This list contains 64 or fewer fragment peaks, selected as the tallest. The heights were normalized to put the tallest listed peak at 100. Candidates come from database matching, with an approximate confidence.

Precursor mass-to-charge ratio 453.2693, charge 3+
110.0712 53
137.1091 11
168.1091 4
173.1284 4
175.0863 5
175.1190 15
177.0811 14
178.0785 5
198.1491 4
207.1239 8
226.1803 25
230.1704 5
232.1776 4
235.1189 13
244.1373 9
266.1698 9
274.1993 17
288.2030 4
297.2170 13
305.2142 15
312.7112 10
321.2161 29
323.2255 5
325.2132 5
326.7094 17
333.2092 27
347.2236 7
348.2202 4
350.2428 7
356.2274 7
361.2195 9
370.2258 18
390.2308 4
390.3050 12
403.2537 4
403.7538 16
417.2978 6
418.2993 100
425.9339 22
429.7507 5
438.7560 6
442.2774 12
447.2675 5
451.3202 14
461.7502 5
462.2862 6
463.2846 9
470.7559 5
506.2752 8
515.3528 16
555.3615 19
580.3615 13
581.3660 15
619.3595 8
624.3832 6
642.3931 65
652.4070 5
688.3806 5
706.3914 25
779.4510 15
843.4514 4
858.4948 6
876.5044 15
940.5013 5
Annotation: 175.12 y1, 288.20 y2, 506.28 y4, 619.36 y5, 706.39 y6, 843.45 y7, 940.50 y8, 470.76 y8^2, 418.30 b1, 515.35 b2, 652.41 b3, 326.71 b3^2, 370.23 b4^2, 462.29 b6^2, 442.28 y4-CH4SO, 555.36 y5-CH4SO, 642.39 y6-CH4SO, 688.38 y6-H2O, 779.45 y7-CH4SO, 876.50 y8-CH4SO, 438.76 y8-CH4SO^2, 461.75 y8-H2O^2, 361.22 b4-H2O^2, 390.31 a1, 447.27 prec-H2O^3, 110.07 immonium H, 305.21 intact tag
Ranking:
* (tmtpro)-LPHSLAM(ox)IR, near certain
Modifications: a TMTpro tag on the N-terminus and oxidation on M7 | Chemical formula: C54[13C]7H105N15[15N]2O15S | Error: -0.9 ppm | Backbone bonds with an ion: 8 of 8 | Source protein: Peroxisomal bifunctional enzyme (Ehhadh, Q9DBM2) | Residues: 7-15 | Taxon: Mus musculus | Precursor neutral mass: 1356.786 Da | Residues the ladder does not order: none

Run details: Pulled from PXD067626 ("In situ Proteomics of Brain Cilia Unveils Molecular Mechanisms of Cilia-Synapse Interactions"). The sample was obtained from Mus musculus. The sample: extract: streptavidin-enriched biotinylated proteins; fraction: fraction 2. enzyme=trypsin. Fragmentation by HCD.